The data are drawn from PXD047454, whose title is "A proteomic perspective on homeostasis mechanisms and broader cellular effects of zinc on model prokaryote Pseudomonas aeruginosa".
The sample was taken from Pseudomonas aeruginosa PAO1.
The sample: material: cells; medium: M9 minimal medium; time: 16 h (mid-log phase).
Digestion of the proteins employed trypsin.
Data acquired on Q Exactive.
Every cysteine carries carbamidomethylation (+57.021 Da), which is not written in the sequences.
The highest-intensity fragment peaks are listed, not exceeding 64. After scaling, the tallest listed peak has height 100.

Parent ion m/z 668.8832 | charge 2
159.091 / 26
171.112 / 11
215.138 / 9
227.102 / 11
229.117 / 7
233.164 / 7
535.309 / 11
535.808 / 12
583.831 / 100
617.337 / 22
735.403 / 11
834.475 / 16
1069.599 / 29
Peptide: VAPPELLGQVWK, probability 90%
Modifications: none; Calculated mass: 1335.7551 Da; Mass error: -2.4 ppm; Bonds covered: 3 of 11; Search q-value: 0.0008; From protein: Probable tolQ-type transport protein (PA2983, Q9HZM1); Position in protein: 38-49; Organism: Pseudomonas aeruginosa; Observed mass: 1335.752 Da; Order taken from the database: V1-A2, P4-L7, G8-K12
Labelled peaks: imm W at 159.091, b2+ at 171.112, internal-PE at 227.102, y9++ at 535.309, y9++ isotope at 535.808, y10++ at 583.831, y5+ at 617.337, y9+ at 1069.599